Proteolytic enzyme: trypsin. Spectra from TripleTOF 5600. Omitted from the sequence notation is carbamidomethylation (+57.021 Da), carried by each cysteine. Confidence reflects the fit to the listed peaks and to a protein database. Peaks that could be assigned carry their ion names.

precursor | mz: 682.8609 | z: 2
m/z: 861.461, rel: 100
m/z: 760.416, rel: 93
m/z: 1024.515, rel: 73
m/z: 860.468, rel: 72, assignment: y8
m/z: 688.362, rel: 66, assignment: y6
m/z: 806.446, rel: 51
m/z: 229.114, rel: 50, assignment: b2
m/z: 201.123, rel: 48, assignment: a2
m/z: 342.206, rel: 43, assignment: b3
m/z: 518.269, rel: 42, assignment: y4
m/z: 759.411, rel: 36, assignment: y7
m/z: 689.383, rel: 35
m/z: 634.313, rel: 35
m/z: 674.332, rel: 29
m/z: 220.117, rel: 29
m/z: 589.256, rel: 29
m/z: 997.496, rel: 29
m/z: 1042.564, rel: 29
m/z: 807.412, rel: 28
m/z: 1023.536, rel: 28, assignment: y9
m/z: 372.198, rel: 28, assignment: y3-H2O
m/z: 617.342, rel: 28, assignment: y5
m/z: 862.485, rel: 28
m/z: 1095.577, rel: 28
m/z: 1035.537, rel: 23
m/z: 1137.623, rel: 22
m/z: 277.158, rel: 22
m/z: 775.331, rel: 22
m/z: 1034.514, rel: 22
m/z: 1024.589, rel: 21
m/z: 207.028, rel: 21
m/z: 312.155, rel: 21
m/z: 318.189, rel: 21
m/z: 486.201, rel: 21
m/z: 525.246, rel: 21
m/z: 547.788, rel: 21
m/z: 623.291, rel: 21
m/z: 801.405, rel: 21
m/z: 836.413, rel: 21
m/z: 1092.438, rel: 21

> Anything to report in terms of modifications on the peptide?
No, none to report.

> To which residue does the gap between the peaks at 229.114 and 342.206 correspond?
It works out to 113.092, which fits leucine or isoleucine (L/I) (residue mass 113.084).

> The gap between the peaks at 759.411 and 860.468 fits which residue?
The spacing comes out at 101.057. That corresponds to threonine (T), residue mass 101.048.

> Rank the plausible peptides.
LDLYTAAVQTNR
Reliability: 99%